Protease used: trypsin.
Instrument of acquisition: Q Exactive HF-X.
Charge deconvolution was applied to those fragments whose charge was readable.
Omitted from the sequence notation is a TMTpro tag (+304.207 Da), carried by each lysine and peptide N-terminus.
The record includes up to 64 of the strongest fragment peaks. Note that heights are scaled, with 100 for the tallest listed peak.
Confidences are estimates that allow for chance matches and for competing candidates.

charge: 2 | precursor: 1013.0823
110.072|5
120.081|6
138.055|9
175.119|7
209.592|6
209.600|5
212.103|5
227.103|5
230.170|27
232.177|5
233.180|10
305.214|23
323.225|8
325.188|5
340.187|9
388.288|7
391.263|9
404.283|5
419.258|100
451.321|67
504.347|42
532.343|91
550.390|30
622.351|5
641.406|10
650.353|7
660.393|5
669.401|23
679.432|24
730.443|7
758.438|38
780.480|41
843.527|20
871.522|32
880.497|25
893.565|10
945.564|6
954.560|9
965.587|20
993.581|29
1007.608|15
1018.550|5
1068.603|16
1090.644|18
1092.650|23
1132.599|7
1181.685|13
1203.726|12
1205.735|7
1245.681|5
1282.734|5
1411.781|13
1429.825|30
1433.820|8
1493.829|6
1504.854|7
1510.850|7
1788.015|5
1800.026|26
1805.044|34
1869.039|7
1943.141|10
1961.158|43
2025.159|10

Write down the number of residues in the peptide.
Number of residues: 12.

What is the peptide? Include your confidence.
1) NLPEIM[+15.9949]NITEVK (confidence 99%)

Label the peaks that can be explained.
b1 419.26, b2 532.34, y1 451.32, a2 504.35, y4 780.48, b4 758.44, b5 871.52, y10-CH4SO 1429.83, y2 550.39, y3 679.43, tag ion 305.21, a5 843.53, y7-CH4SO 1090.64, b7-CH4SO 1068.60, y6 1007.61, b8-CH4SO 1181.69, b10-CH4SO 1411.78, y8-CH4SO 1203.73, parent 2025.16, y5 893.57, internal-LPE 340.19, b6-CH4SO 954.56, a1 391.26, a4 730.44, b11-CH4SO 1510.85, b7 1132.60, y10 1493.83, b8 1245.68, b6 1018.55, internal-PE 227.10, b9-CH4SO 1282.73